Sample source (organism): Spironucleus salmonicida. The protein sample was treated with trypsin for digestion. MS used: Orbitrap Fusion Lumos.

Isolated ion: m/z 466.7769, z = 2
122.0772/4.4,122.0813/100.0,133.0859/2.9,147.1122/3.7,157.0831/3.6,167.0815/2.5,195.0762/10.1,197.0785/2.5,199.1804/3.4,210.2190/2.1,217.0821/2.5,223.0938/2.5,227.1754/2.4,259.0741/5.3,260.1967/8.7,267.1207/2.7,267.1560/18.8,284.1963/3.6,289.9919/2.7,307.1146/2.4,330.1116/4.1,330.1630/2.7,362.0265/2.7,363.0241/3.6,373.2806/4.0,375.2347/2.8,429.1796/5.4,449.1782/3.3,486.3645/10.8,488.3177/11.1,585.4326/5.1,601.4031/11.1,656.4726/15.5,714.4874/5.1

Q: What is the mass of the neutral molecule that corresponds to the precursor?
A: 931.539 Da, which is the difference m/z − 1.00728 multiplied by 2.

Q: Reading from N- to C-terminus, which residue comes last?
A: Lysine, K.

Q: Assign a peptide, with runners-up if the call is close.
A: EM(+15.99)AVLLLK [0.99]

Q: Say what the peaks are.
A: y1 at 147.11 | y2 at 260.20 | y3 at 373.28 | y4 at 486.36 | y5 at 585.43 | y6 at 656.47 | b2-H2O at 259.07 | b3-H2O at 330.11 | b4-H2O at 429.18 | internal AVL at 284.20

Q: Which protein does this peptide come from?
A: Clathrin heavy chain (SS50377_14164, V6LQ88), residues 1047 to 1054.

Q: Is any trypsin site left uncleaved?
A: No site was missed.

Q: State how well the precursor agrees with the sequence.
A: The calculated m/z is 466.7779, so the error is -2.1 ppm.

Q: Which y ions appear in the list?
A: y1, y2, y3, y4, y5 and y6.